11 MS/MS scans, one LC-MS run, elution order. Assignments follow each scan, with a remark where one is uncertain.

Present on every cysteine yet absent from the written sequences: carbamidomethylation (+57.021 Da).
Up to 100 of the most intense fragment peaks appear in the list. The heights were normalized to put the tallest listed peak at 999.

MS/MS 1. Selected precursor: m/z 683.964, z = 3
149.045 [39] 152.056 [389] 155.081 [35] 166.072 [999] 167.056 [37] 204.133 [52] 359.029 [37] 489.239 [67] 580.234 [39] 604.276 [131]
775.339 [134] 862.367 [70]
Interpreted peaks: y2 at 204.133, y5 at 489.239, y6 at 604.276, y8 at 775.339, y9 at 862.367, b2 at 155.081
Peptide candidates:
1. GPSGTDTVSGQSNSGNN(deam)GNNGK | medium, 75%
2. GPSGTDTVSGQSNSGNNGNN(deam)GK | very low, 10%
The fragments leave the site open.

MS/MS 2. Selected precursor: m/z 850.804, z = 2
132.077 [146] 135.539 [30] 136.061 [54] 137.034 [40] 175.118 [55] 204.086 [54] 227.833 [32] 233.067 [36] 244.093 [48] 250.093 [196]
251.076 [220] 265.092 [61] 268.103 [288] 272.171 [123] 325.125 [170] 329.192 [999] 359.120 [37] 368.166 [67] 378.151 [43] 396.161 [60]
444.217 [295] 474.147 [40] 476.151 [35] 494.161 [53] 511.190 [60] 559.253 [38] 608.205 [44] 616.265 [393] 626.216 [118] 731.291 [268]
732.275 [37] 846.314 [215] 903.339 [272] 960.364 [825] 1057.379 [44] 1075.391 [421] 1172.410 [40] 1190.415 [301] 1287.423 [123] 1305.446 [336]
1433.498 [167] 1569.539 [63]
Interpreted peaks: y1 at 175.118, y2 at 272.171, y3 at 329.192, y4 at 444.217, y5 at 559.253, y6 at 616.265, y7 at 731.291, y8 at 846.314, y9 at 903.339, y10 at 960.364, y11 at 1075.391, y12 at 1190.415, y13 at 1305.446, y15 at 1433.498, b2 at 268.103, b3 at 325.125, b4 at 396.161, b5 at 511.190, b6 at 626.216, y11-H2O at 1057.379, y12-H2O at 1172.410, y13-H2O at 1287.423, y16-NH3 at 1569.539, b2-H2O at 250.093, b2-NH3 at 251.076, b4-H2O at 378.151, b5-NH3 at 494.161, b6-H2O at 608.205, a4 at 368.166, internal GAD at 244.093, internal GADD at 359.120
Peptide candidates:
1. NH(ox)GADDDGGDDGDDGPR | medium, 75%

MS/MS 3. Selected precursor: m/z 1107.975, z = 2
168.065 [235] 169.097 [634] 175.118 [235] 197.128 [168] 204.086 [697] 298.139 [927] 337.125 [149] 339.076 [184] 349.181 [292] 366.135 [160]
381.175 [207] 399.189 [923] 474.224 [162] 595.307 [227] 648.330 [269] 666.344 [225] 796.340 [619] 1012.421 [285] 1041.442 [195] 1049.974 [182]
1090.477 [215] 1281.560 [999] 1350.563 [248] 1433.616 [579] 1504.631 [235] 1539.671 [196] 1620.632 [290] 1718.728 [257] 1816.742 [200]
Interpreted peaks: y1 at 175.118, y3 at 349.181, y8 at 796.340, y10 at 1012.421, y13 at 1281.560, y16 at 1620.632, y18 at 1816.742, b2 at 169.097, b3 at 298.139, b4 at 399.189, b6 at 595.307, b7 at 666.344, y14-H3PO4 at 1350.563, b4-H2O at 381.175, b7-H2O at 648.330, internal PV at 197.128
Peptide candidates:
1. PAETPVATS(ph)PTATDSTSGDSSR | high, 98%

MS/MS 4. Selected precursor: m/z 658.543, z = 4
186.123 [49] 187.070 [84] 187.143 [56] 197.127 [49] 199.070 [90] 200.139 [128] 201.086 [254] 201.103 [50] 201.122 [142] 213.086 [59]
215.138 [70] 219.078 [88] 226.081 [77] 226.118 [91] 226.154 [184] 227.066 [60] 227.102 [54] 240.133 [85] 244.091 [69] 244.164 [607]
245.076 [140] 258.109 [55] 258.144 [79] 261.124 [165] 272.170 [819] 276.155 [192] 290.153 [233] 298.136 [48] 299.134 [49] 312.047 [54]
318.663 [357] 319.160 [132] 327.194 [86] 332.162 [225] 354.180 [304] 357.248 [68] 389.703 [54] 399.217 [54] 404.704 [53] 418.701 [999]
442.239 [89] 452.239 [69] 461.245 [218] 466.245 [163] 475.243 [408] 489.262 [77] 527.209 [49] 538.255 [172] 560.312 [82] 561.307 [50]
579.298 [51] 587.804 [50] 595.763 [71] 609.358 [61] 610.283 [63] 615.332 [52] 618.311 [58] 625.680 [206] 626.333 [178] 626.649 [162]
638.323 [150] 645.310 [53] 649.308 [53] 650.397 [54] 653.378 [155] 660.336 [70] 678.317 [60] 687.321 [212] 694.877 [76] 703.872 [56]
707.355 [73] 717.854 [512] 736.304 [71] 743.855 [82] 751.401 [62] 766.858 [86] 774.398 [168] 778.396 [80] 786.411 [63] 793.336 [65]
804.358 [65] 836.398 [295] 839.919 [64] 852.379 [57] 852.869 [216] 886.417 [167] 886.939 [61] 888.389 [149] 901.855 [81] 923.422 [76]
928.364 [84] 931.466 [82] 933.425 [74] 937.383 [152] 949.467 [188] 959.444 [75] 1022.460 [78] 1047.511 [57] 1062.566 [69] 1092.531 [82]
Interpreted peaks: y2 at 272.170, b4 at 442.239, b5 at 579.298, b5^2+ at 290.153, b6^2+ at 318.663, b7 at 707.355, b7^2+ at 354.180, b8 at 836.398, b8^2+ at 418.701, b9^2+ at 475.243, b10 at 1062.566, b15^3+ at 538.255, y13-H3PO4^2+ at 736.304, b6-H2O at 618.311, b9-H2O at 931.466, internal GAE at 258.109
Peptide candidates:
1. ARVDHGAEIITQS(ph)PGRSS(ph)VAS(ph)PR | very low, 35%
2. ARVDHGAEIITQS(ph)PGRS(ph)SVAS(ph)PR | very low, 35%
3. ARVDHGAEIIT(ph)QSPGRSS(ph)VAS(ph)PR | very low, 5%
The fragments leave the site open.

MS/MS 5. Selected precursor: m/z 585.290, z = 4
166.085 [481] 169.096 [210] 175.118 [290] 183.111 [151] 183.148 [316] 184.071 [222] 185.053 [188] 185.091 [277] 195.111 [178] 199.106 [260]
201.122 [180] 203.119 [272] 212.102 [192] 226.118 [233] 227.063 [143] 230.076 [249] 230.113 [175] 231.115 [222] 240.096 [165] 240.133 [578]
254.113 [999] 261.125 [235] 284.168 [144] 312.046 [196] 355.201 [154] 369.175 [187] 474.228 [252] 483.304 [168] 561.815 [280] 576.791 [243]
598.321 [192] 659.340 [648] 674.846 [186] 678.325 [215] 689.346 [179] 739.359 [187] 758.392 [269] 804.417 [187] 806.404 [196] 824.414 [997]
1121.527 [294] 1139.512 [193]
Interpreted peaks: y2 at 284.168, y3 at 355.201, y4 at 483.304, y5 at 598.321, y7 at 824.414, y10^2+ at 561.815, y14^2+ at 804.417, b2 at 230.076, y7-H2O at 806.404, y12-NH3^2+ at 674.846, y13-NH3^2+ at 739.359
Peptide candidates:
1. NDEDQKIEQDGIKPEDKAHK with an M+1 precursor | fairly high, 90%

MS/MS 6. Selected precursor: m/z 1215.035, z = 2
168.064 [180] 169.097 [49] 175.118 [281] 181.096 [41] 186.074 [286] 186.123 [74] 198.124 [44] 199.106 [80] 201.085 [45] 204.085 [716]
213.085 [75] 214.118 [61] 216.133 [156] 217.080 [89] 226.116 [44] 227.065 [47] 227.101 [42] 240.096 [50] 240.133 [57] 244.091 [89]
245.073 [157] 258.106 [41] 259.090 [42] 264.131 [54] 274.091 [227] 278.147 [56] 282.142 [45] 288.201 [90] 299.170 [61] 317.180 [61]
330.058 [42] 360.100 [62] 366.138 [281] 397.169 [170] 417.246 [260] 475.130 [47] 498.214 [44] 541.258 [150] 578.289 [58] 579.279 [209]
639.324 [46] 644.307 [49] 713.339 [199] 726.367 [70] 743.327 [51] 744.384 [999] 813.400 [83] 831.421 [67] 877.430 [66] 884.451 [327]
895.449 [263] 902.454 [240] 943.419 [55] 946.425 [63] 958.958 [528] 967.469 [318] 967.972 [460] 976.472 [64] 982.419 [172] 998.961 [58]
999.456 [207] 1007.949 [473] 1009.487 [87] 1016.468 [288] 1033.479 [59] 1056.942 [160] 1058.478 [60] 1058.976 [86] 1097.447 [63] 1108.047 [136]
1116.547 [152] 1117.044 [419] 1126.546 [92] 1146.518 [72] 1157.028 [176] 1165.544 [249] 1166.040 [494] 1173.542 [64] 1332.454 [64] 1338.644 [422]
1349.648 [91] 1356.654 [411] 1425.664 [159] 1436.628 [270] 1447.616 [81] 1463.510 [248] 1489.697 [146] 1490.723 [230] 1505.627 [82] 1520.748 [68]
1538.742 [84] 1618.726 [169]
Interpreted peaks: y1 at 175.118, y2 at 288.201, y3 at 417.246, y6 at 744.384, y8 at 982.419, y9 at 1097.447, y12 at 1436.628, y18^2+ at 1016.468, b2 at 216.133, y6-H2O at 726.367, y7-H3PO4 at 813.400, y8-H3PO4 at 884.451, y9-H3PO4 at 999.456, y12-H3PO4 at 1338.644, y13-H3PO4 at 1425.664, y13-H2O at 1505.627, y13-H3PO4^2+ at 713.339, y14-H2O at 1618.726, y18-H3PO4^2+ at 967.469, y18-NH3^2+ at 1007.949, b2-H2O at 198.124, b2-NH3 at 199.106, b3-H3PO4 at 299.170, precursor-H3PO4^2+ at 1165.544, internal PPS-H2O at 264.131, internal PPS at 282.142, y18-H3PO4^2+ isotope at 967.972, precursor-H3PO4^2+ isotope at 1166.040
Peptide candidates:
1. SKT(ph)PPSNLSPIEDAS(ph)PTEELR with an M+1 precursor | low, 40%
2. SKTPPSNLS(ph)PIEDAS(ph)PTEELR with an M+1 precursor | very low, 15%
3. SKTPPS(ph)NLSPIEDAS(ph)PTEELR with an M+1 precursor | very low, 15%
4. SKTPPS(ph)N(deam)LS(ph)PIEDASPTEELR | very low, 15%

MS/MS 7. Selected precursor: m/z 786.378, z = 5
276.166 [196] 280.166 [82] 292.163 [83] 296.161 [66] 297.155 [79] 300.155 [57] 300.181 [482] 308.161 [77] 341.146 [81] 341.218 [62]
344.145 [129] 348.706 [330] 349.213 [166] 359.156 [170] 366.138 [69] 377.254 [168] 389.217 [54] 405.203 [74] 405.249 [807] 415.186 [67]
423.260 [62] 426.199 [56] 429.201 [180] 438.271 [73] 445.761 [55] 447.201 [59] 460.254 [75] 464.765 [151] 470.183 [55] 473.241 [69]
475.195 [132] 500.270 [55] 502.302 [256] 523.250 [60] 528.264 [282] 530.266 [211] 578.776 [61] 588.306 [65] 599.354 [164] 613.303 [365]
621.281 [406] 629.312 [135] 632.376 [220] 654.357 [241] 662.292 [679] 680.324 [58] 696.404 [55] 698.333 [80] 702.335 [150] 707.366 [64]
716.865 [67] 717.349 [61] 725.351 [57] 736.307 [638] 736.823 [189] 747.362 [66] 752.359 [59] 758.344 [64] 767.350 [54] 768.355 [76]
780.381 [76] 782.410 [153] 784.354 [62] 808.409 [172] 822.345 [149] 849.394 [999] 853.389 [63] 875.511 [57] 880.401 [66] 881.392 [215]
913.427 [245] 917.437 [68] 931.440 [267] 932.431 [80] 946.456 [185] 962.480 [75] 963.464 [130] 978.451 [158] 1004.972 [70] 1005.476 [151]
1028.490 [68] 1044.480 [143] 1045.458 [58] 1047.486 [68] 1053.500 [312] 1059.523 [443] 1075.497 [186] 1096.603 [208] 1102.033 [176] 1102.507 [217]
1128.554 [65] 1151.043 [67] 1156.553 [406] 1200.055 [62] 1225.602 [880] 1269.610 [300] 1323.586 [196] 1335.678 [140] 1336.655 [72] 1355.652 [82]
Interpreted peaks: y2 at 276.166, y3 at 405.203, y5 at 621.281, y6 at 736.307, y7 at 849.394, y8 at 962.480, y9 at 1059.523, y9^2+ at 530.266, y11 at 1323.586, y11^2+ at 662.292, y19^2+ at 1102.507, b3 at 300.155, b4 at 429.201, b5 at 528.264, b6 at 629.312, b9 at 931.440, b10 at 1028.490, b13 at 1335.678, y10-H3PO4 at 1128.554, y11-H3PO4 at 1225.602, y11-H3PO4^2+ at 613.303, y18-H3PO4^2+ at 1004.972, y18-NH3^2+ at 1045.458, y19-H3PO4^2+ at 1053.500, y20-H3PO4^2+ at 1102.033, b7-H2O at 698.333, b9-H2O at 913.427, a5 at 500.270, internal PPP at 292.163, internal PAQ at 297.155, internal QET-H2O at 341.146, internal DEV at 344.145, internal QET at 359.156, internal PPPP at 389.217, internal PPPL at 405.249, internal PAQE at 426.199, internal PPPPA at 460.254, internal PS(ph)PI at 475.195, internal PPPLP at 502.302, internal PPAQE at 523.250, internal PPPLPP at 599.354, y18-H3PO4^2+ isotope at 1005.476
Peptide candidates:
1. ALDEVTSSQPPPLPPPPPPAQETQEPS(ph)PILDSEETR with an M+1 precursor | high, 98%

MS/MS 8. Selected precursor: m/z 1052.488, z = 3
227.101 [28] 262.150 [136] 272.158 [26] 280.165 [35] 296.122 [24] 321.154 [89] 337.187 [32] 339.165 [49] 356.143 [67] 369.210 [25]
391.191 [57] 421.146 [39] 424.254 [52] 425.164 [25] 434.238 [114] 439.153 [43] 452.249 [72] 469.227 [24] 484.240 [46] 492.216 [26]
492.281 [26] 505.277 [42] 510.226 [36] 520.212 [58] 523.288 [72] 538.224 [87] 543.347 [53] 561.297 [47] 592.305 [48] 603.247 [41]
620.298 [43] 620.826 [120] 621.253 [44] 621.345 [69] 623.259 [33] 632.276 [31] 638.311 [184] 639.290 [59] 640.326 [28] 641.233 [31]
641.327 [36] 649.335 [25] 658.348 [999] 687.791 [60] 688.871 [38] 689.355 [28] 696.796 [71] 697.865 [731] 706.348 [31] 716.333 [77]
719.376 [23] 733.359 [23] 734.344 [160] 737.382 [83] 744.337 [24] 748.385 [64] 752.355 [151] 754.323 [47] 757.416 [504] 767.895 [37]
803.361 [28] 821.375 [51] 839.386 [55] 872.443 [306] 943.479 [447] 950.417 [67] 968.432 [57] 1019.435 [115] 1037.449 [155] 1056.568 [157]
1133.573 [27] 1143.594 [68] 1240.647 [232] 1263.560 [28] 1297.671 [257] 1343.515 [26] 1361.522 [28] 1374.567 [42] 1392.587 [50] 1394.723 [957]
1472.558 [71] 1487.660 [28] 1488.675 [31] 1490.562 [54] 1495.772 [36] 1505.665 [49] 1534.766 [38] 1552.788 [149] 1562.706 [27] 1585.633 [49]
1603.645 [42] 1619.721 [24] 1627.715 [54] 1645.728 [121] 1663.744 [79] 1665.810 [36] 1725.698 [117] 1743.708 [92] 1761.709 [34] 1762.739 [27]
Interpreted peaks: y2 at 262.150, y3 at 391.191, y5 at 561.297, y6 at 658.348, y7 at 757.416, y8 at 872.443, y9 at 943.479, y10 at 1056.568, y11 at 1143.594, y12 at 1240.647, y12^2+ at 620.826, y13 at 1297.671, y13^2+ at 649.335, y14 at 1394.723, y14^2+ at 697.865, y15 at 1495.772, y15^2+ at 748.385, y16 at 1552.788, b4 at 439.153, b5 at 538.224, b7 at 752.355, b12 at 1361.522, b13 at 1490.562, b14 at 1603.645, b16 at 1761.709, y6-NH3 at 641.327, y13-H2O^2+ at 640.326, y14-NH3^2+ at 689.355, y16-H2O at 1534.766, y16-H2O^2+ at 767.895, b4-H2O at 421.146, b5-H2O at 520.212, b7-H2O at 734.344, b8-H3PO4 at 821.375, b9-H3PO4 at 950.417, b10-H3PO4 at 1037.449, b12-H2O at 1343.515, b12-H3PO4^2+ at 632.276, b13-H3PO4 at 1392.587, b13-H2O at 1472.558, b13-H3PO4^2+ at 696.796, b14-H3PO4 at 1505.665, b14-H2O at 1585.633, b16-H3PO4 at 1663.744, b16-H2O at 1743.708, a5 at 510.226, internal PE at 227.101, internal LGT at 272.158, internal PGPS at 339.165, internal PEE at 356.143, internal LGTP at 369.210, internal PGPSL at 452.249, internal PEEL at 469.227, internal PSLAD at 484.240, internal PGPSLA at 523.288
Peptide candidates:
1. EN(deam)GHVTIS(ph)ESPEELGTPGPSLADVPGLESR | fairly high, 90%

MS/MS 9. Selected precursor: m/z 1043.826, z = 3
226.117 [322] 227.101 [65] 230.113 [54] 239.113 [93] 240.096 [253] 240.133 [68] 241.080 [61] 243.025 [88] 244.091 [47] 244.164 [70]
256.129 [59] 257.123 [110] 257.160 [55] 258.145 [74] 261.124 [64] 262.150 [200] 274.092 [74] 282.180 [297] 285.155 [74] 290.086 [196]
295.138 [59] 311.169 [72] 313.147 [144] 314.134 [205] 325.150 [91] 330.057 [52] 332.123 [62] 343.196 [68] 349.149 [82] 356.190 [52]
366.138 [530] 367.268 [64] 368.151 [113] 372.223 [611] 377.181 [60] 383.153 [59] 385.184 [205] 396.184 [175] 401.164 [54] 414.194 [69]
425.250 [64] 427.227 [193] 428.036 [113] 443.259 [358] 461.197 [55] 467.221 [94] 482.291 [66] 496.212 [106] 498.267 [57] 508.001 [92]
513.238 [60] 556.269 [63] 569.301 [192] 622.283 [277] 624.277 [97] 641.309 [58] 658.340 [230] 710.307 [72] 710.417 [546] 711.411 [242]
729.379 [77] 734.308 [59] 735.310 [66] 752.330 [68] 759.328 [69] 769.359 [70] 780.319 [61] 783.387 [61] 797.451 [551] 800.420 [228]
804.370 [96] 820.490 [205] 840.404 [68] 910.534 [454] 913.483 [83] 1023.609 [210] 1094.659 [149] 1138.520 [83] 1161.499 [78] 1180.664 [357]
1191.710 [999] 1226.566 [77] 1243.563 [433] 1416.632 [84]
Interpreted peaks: y3 at 372.223, y4 at 443.259, y7 at 710.417, y8 at 797.451, y9 at 910.534, y10 at 1023.609, y11 at 1094.659, y12 at 1191.710, b3 at 349.149, y2-H2O at 257.160, y2-NH3 at 258.145, y4-H2O at 425.250, b3-NH3 at 332.123, internal SPA at 256.129, internal PAL at 282.180, internal PTD at 314.134, internal N(deam)SPT at 401.164
Peptide candidates:
1. NSFS(ph)FSDEKLN(deam)SPTDSTPALLSPAVAPQK | very low, 25%
2. N(deam)SFS(ph)FSDEKLNSPTDSTPALLSPAVAPQK | very low, 20%
3. NSFSFSDEKLNS(ph)PTDSTPALLSPAVAPQK with an M+1 precursor | very low, 20%
4. NSFS(ph)FSDEKLNSPTDSTPALLSPAVAPQK with an M+1 precursor | very low, 10%

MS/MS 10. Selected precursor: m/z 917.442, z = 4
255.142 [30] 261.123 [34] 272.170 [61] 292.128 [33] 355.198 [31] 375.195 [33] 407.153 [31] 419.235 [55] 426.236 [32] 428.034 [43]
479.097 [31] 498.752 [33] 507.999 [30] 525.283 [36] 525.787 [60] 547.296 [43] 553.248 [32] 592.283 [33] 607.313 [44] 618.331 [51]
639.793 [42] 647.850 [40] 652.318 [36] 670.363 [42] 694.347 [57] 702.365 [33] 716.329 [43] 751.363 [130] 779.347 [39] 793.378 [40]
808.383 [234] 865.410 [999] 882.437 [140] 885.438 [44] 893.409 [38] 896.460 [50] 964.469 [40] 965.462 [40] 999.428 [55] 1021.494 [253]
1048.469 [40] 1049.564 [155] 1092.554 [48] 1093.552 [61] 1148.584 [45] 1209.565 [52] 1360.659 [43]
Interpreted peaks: y2 at 272.170, y3 at 419.235, y5 at 607.313, y6 at 694.347, y7 at 751.363, y8 at 808.383, y9 at 865.410, y10 at 964.469, y11 at 1021.494, y12 at 1092.554, y15^2+ at 652.318, y16 at 1360.659, b10 at 999.428, b12 at 1209.565, y2-NH3 at 255.142, b7-H3PO4 at 618.331, b13-H2O^2+ at 639.793, internal GPLS at 355.198, y12 isotope at 1093.552
Peptide candidates:
1. AGLGHIS(ph)PEGPLSLSEGPSVGPEGGPGGAGVGGGSSTFPR with an M+1 precursor | fairly high, 85%

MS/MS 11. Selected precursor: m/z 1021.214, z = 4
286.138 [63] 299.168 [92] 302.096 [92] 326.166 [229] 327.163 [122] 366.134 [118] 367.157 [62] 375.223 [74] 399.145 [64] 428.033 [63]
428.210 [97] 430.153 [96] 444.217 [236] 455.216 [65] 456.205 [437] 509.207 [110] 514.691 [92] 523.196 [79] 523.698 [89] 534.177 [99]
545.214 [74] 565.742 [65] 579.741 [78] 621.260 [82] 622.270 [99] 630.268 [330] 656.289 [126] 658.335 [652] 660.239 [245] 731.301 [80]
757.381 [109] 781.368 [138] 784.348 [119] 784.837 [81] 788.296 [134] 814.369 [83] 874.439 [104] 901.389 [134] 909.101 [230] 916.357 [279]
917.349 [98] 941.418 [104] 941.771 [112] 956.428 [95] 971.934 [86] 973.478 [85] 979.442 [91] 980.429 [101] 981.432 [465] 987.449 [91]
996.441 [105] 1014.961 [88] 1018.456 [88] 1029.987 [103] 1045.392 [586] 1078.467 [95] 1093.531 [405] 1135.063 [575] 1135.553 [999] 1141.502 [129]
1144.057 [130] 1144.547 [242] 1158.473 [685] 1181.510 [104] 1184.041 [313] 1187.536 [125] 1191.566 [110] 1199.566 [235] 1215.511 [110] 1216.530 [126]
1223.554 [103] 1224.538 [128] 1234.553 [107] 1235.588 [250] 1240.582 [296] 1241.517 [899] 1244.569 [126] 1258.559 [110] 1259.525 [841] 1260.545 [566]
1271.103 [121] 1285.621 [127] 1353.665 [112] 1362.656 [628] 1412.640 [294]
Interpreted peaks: y3 at 375.223, y6 at 658.335, y20^2+ at 1184.041, y25^3+ at 941.418, b4 at 545.214, b5 at 660.239, b6 at 788.296, b7 at 916.357, b8 at 1045.392, b8^2+ at 523.196, b9 at 1158.473, b9^2+ at 579.741, b10 at 1259.525, b10^2+ at 630.268, y10-H2O at 1191.566, y18-H3PO4^2+ at 1029.987, y20-H3PO4^2+ at 1135.063, y21-H3PO4^2+ at 1199.566, y25-H3PO4^2+ at 1362.656, b8-NH3^2+ at 514.691, b10-H2O at 1241.517, b10-H2O^2+ at 621.260, b14-H2O^2+ at 784.348, b14-NH3^2+ at 784.837, precursor-H3PO4^4+ at 996.441, internal TPS at 286.138, internal GED at 302.096, internal PLD at 326.166, internal PSAA at 327.163, internal PGED at 399.145, internal PSAAE at 456.205, internal HDQQ at 509.207, b8^2+ isotope at 523.698
Peptide candidates:
1. MEFHDQQELTPSAAEPLDTKEEESEKQS(ph)KPGEDLK with an M+1 precursor | medium, 65%
2. MEFHDQQELTPSAAEPLDTKEEES(ph)EKQSKPGEDLK with an M+1 precursor | very low, 15%
3. MEFHDQQELTPSAAEPLDT(ph)KEEESEKQSKPGEDLK with an M+1 precursor | very low, 10%
The fragments leave the site open.

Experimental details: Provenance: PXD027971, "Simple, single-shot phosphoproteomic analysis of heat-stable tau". Organisms in this study: Macaca mulatta and Rattus norvegicus. Sample conditions: material: dorsolateral prefrontal cortex; time: 15.5 years of age; age group: young; extract: heat-stable fraction, TiO2 phosphopeptide enrichment. Cleavage enzyme: trypsin. These spectra were measured on Q Exactive.